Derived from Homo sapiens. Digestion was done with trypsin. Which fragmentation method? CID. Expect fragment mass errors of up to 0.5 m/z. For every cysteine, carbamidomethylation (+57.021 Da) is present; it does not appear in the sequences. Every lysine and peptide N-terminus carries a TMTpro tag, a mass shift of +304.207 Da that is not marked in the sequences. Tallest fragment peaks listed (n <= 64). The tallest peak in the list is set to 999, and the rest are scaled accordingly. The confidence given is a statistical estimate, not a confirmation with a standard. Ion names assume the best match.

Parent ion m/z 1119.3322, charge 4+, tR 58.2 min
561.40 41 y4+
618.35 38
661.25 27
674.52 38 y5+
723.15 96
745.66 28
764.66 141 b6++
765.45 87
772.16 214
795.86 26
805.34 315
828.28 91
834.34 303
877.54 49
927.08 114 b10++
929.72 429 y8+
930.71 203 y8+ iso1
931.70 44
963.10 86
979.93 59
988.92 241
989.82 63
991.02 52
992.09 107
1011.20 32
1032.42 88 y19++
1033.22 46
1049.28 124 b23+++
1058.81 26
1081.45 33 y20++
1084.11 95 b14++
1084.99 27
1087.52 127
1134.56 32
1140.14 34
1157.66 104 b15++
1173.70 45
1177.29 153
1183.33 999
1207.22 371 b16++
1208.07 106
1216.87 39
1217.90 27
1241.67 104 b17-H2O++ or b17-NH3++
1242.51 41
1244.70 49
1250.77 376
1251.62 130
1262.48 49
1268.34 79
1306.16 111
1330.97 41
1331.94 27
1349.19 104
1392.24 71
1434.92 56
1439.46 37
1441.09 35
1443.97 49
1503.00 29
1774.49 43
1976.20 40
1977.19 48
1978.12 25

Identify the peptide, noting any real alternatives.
{"KSATVKPGAVGAGEFVSPCESGDNTGEPSALEEQR": "99%"}

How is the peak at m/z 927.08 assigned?
Ion: b10++. m/z: 927.08. Corresponds to the first 10 residues (KSATVKPGAV), charge 2+.

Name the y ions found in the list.
y4, y5, y8, y19 and y20.